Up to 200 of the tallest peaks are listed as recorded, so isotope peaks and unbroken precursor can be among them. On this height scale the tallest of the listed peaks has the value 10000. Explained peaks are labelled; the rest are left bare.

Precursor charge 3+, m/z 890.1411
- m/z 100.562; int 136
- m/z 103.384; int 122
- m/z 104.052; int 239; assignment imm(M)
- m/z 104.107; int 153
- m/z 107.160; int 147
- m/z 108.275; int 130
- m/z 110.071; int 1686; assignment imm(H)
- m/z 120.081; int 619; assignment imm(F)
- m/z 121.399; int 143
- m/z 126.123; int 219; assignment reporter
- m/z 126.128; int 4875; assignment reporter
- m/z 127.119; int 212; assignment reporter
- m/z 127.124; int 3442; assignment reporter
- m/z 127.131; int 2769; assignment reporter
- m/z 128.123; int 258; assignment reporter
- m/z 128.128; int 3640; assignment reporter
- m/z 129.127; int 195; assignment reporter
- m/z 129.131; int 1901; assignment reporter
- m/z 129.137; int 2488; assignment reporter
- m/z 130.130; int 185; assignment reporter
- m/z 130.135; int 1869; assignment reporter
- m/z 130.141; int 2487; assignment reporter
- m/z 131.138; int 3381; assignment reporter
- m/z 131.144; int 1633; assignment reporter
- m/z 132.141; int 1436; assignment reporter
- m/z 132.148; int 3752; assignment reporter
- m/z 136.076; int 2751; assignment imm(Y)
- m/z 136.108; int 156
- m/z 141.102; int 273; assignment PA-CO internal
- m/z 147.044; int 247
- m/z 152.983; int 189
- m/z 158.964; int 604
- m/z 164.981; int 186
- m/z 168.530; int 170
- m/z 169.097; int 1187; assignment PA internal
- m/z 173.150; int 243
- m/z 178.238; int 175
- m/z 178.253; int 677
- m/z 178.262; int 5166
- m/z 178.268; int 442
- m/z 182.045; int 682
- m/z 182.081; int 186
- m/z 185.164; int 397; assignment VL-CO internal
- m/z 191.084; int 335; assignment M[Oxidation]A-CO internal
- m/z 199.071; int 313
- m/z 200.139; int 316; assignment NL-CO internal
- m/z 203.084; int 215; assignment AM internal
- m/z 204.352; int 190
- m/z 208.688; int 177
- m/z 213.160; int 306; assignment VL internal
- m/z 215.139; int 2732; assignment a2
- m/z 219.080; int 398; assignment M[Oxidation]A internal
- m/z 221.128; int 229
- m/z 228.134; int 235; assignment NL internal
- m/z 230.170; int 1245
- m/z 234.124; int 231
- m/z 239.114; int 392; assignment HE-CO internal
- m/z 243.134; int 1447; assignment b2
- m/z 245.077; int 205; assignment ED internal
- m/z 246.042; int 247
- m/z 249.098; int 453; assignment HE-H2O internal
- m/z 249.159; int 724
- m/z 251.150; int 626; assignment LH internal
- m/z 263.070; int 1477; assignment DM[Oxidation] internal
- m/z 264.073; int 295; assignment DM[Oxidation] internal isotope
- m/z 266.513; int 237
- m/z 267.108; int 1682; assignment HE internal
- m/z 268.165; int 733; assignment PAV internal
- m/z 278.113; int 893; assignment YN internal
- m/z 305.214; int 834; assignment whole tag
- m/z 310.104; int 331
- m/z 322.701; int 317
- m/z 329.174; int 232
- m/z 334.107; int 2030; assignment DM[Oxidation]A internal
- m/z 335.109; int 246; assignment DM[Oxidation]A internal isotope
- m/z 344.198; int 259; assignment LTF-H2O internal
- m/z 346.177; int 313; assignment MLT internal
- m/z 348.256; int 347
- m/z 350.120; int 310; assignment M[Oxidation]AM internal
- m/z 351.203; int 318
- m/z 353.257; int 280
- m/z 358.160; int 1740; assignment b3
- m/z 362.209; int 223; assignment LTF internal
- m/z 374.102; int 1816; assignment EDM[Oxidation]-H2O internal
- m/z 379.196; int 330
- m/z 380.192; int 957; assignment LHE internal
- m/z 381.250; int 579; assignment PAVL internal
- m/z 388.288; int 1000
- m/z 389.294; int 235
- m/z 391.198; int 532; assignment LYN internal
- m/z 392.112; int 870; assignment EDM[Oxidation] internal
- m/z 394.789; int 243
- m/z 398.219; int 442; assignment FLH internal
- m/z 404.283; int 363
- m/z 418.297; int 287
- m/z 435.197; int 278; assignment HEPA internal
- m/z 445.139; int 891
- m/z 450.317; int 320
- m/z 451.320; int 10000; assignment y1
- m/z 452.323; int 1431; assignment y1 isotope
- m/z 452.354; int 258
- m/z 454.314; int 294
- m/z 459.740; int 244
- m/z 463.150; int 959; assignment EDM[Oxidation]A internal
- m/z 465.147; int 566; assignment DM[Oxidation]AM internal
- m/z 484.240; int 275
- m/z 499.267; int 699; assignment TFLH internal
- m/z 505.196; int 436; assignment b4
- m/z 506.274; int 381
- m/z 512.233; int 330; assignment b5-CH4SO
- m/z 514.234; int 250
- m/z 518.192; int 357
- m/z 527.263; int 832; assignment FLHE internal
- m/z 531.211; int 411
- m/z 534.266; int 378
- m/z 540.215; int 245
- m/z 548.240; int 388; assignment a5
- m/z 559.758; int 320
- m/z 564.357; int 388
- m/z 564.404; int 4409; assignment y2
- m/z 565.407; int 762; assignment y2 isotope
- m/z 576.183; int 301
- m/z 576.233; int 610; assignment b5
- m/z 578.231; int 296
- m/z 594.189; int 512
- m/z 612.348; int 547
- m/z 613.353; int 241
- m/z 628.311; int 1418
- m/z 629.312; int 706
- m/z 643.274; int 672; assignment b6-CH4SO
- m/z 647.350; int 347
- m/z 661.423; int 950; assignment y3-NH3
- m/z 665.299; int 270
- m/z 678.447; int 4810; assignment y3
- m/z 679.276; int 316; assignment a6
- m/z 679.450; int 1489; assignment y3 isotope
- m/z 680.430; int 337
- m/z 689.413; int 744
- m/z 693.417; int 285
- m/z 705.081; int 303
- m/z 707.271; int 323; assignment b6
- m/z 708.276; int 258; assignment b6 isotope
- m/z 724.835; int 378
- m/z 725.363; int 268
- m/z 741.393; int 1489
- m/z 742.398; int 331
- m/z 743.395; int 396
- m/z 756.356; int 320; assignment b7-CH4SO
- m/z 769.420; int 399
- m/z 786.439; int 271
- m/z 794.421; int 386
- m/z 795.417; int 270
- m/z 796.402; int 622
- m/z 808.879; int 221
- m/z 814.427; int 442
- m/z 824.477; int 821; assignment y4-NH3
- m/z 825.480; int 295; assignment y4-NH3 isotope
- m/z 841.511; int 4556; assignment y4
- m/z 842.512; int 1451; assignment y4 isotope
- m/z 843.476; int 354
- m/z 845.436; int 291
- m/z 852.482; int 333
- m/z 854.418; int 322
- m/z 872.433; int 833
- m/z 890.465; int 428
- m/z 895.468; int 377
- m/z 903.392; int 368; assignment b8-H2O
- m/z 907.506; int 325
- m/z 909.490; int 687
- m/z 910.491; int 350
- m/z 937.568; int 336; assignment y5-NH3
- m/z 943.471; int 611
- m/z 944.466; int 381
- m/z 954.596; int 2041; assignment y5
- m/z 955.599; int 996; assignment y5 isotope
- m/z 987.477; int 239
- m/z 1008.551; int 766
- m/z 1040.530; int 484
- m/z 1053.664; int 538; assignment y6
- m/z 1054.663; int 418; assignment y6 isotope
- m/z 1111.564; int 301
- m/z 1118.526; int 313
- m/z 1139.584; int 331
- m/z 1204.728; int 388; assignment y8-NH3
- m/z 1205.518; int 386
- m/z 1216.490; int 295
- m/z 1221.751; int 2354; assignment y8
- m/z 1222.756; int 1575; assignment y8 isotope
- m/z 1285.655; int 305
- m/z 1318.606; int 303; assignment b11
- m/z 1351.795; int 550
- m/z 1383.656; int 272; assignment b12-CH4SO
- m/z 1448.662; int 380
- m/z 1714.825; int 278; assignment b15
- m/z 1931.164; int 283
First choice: IEDM[Oxidation]AMLTFLHEPAVLYNLK[TMTpro], probability 0.98
Mass error: +1.4 ppm
Bond coverage: 13 of 19
Neutral mass: 2667.401 Da

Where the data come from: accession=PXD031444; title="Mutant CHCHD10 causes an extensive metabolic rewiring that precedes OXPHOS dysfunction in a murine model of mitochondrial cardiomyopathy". Taxon: Mus musculus. Conditions of this sample: material: heart. The proteins had been digested by trypsin. Instrument: Orbitrap Fusion Lumos, HCD.